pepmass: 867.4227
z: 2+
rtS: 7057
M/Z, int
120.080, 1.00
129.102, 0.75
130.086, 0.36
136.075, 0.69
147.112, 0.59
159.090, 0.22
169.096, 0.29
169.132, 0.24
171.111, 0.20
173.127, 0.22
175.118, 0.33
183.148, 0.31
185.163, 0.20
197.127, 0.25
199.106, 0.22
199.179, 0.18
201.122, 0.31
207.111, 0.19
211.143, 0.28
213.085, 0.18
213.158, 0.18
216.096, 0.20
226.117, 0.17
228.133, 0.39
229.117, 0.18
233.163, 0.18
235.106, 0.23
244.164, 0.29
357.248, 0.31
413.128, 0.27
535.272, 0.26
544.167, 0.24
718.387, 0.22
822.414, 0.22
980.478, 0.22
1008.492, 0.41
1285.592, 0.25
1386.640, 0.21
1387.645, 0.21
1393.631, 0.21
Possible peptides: {"FSLTGGYWTSVSTEAK": "99%"}
Formula: C79H116N18O26; Monoisotopic mass: 1732.8308 Da; Share of listed intensity explained: 51%; Bond coverage: 8 of 15; Observed mass: 1732.831 Da
Marked peaks: y_1 (147.11), y_5 (535.27), y_8 (822.41), y_9 (1008.49), y_12 (1285.59), y_13 (1386.64), b_2 (235.11), b_13 (1387.65), y_1-H2O (129.10), y_1-NH3 (130.09), y_2-NH3 (201.12), a_2 (207.11), internal TGG (216.10), imm. F (120.08), imm. Y (136.08), imm. W (159.09)

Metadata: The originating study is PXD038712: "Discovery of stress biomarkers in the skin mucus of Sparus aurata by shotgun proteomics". Sampled organism(s): Sparus aurata. Experimental condition: material: skin mucus; treatment: hypoxia. Enzyme used for proteolysis: trypsin. Run on Q Exactive.